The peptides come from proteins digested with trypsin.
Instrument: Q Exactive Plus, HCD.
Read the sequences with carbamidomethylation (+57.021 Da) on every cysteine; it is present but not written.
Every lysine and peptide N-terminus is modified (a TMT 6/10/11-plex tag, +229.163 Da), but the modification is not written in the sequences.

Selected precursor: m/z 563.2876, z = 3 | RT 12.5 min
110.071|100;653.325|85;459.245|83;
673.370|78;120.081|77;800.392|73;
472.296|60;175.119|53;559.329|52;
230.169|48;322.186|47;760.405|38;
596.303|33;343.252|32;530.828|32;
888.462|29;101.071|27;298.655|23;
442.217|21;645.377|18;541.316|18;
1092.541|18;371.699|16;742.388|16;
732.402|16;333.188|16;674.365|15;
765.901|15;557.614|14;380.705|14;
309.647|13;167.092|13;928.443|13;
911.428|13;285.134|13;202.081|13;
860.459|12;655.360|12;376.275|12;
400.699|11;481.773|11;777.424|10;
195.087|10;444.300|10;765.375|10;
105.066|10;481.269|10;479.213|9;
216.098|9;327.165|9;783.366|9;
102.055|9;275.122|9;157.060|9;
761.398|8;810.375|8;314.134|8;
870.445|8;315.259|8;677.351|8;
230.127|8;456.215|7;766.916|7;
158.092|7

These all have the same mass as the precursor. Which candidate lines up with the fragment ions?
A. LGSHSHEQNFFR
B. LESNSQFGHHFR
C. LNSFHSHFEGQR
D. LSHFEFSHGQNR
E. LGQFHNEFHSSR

B fits best.

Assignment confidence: confident
Fragment annotation: 175.119: y1, 322.186: y2, 459.245: y3, 230.127: y3^2, 596.303: y4, 298.655: y4^2, 653.325: y5, 327.165: y5^2, 800.392: y6, 400.699: y6^2, 928.443: y7, 343.252: b1, 472.296: b2, 559.329: b3, 673.370: b4, 760.405: b5, 888.462: b6, 1092.541: b8, 158.092: y1-NH3, 442.217: y3-NH3, 783.366: y6-NH3, 911.428: y7-NH3, 456.215: y7-NH3^2, 541.316: b3-H2O, 655.360: b4-H2O, 742.388: b5-H2O, 870.445: b6-H2O, 315.259: a1, 444.300: a2, 645.377: a4, 732.402: a5, 860.459: a6, 557.614: precursor-NH3^3, 167.092: int GH-CO, 195.087: int GH, 202.081: int SN, 216.098: int SQ, 275.122: int HH, 285.134: int HF, 479.213: int FGHH, 101.071: Imm-Q, 102.055: Imm-E, 110.071: Imm-H, 120.081: Imm-F, 230.169: intact tag